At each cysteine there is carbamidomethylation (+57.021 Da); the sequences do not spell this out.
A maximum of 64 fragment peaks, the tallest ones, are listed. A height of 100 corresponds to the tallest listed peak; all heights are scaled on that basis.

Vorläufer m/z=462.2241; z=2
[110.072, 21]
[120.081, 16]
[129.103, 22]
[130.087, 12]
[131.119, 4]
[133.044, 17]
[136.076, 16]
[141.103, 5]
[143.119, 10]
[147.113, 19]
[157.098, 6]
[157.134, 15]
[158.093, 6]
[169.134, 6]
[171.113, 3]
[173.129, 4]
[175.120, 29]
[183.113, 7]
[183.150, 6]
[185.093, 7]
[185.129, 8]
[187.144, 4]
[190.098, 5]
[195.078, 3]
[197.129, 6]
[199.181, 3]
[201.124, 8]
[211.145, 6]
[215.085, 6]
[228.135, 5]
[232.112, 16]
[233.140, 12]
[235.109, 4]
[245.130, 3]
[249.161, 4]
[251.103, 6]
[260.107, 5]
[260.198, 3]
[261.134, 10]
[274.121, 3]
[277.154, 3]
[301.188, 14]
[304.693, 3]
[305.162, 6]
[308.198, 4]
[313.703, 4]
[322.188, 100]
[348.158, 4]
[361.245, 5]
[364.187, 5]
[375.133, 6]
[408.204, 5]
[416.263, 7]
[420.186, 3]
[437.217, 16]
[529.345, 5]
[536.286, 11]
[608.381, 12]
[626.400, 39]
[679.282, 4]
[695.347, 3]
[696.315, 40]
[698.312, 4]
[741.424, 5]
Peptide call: GGICVDFR
Chance of being right: 99%
Mods: only the fixed ones
Formula: C39H62N12O12S
Explained intensity: 39%
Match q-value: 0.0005
Source protein: D-lactate dehydrogenase (cytochrome) (NCU00904, Q7SCV2)
Peak annotations: 120.081 is imm F | 133.044 is imm C(cam) | 158.093 is y1-NH3 | 175.120 is y1 | 228.135 is b3 | 305.162 is y2-NH3 | 322.188 is y2 | 375.133 is CVD internal | 420.186 is y3-NH3 | 437.217 is y3 | 536.286 is y4 | 679.282 is y5-NH3 | 696.315 is y5

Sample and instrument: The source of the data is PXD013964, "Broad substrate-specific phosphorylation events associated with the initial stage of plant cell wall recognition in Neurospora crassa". The material is from Neurospora crassa. Protease for the digest: trypsin. Analysis was carried out on Q Exactive.